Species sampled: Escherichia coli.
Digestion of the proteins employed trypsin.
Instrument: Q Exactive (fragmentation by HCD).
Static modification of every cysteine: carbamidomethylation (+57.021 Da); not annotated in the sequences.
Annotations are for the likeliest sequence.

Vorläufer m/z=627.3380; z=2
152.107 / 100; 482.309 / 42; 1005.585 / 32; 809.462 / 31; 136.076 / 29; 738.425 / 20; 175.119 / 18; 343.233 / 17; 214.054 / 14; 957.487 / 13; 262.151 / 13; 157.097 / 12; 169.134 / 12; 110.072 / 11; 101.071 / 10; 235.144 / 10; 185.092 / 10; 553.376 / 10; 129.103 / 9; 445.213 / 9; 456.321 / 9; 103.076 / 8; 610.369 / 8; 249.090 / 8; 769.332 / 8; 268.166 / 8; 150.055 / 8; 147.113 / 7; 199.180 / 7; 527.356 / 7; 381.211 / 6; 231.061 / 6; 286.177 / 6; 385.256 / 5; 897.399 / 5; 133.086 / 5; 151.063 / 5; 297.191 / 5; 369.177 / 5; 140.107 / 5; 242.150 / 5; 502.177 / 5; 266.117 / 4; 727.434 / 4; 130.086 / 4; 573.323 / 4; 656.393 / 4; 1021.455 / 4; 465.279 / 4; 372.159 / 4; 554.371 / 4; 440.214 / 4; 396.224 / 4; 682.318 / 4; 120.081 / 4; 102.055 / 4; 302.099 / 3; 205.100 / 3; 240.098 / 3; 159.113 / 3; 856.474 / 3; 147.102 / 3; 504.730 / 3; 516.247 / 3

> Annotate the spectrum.
imm(Q)	101.071
y1	175.119
b2-CH4SO	185.092
b2	249.090
b3-CH4SO	381.211
y3	385.256
K(cr)AQ internal	396.224
b3	445.213
y4-NH3	465.279
y4	482.309
b4	516.247
y5	610.369
y6	738.425
y7	809.462
y8	1005.585

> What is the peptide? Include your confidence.
TM(ox)K(cr)AQQPPIR (prob. 99%)

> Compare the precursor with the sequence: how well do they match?
Computed m/z 627.3372, giving +1.3 ppm error.

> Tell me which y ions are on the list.
y1, y3, y4, y5, y6, y7 and y8.

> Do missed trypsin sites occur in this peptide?
No, none.